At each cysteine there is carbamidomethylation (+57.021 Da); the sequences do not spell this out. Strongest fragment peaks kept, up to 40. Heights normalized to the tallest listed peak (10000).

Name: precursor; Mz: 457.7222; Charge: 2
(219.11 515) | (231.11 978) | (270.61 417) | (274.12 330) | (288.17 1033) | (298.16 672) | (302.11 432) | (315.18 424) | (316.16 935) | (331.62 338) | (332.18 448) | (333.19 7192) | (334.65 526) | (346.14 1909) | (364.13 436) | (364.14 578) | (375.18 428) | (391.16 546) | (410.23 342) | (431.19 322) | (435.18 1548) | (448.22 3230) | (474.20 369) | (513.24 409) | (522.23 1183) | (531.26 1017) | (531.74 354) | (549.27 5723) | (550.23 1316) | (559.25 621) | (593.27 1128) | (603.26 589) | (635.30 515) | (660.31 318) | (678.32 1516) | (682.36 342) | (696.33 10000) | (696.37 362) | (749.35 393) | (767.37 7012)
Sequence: FAFTDWK [confident]
Modifications: none
Molecular formula: C46H59N9O11
Calculated monoisotopic mass: 913.4334 Da
Precursor error: -3.9 ppm
Source protein: TonB-dependent receptor (CCNA_02048, A0A0H3C9P0)
Position in protein: 642-648
Stretches of unproven order: W6-K7
Ions assigned:
696.33,y5
333.19,y2
767.37,y6
549.27,y4
448.22,y3
678.32,y5-18
550.23,FTDW internal
531.26,y4-18
316.16,y2-17
219.11,b2
302.11,DW internal
375.18,y6-18(2+)
315.18,y2-18
749.35,y6-18
274.12,DW-28 internal
431.19,y3-17

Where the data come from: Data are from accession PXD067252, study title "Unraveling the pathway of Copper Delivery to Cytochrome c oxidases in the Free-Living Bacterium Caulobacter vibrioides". The biological material was derived from Caulobacter vibrioides NA1000. Digestion of the proteins employed trypsin. Instrument used: timsTOF Pro.